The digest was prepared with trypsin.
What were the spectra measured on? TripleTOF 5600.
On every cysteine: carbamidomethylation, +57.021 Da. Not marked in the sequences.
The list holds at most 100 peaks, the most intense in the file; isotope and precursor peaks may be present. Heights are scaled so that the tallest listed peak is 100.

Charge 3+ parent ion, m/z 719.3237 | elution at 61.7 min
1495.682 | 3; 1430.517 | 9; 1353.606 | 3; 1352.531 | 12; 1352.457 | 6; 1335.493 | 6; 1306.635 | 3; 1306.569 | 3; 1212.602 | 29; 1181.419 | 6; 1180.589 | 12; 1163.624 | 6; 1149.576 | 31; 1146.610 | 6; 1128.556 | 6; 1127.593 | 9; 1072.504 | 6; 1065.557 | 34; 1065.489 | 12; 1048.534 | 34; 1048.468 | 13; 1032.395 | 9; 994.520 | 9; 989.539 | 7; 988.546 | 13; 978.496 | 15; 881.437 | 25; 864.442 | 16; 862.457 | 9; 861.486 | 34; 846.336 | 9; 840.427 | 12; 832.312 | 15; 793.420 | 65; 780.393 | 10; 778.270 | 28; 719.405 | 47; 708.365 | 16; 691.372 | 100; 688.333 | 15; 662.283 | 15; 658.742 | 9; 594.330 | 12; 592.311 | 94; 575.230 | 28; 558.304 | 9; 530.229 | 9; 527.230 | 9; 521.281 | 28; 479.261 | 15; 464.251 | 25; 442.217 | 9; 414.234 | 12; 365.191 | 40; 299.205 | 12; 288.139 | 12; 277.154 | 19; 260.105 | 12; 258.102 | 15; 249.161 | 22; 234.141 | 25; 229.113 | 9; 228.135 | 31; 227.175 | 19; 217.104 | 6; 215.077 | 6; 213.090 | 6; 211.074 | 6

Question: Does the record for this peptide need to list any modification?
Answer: No modifications to list.

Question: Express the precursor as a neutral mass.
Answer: Result 2154.949 Da; calc: (m/z − 1.00728) × 3.

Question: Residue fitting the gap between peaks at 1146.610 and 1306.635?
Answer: The two peaks differ by 160.025; this matches cysteine (C) with carbamidomethylation, residue mass 160.031.

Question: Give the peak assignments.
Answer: 234.141 y2 +SK, 365.191 y3 +M, 464.251 y4 +V, 521.281 y5 +G, 592.311 y6 +A, 691.372 y7 +V, 861.486 y9 +GL, 1146.610 y12 +GNN, 1306.635 y13 +C, 260.105 b3 +AGM, 575.230 b5 +EW, 1181.419 b11, 479.261 y10-H2O^2, 1335.493 b13-NH3, 228.135 internal VAG, 288.139 internal GVM

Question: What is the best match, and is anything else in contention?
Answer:
1) AGMEWSSTCGNNGLVAGVMSK 0.99

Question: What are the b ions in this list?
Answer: b3, b5 and b11.

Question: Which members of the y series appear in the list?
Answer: y2, y3, y4, y5, y6, y7, y9, y12 and y13.

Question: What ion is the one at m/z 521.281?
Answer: The ion at m/z 521.281 is y5, corresponding to the last 5 residues (GVMSK), charge 1+.

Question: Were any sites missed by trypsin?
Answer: No missed sites.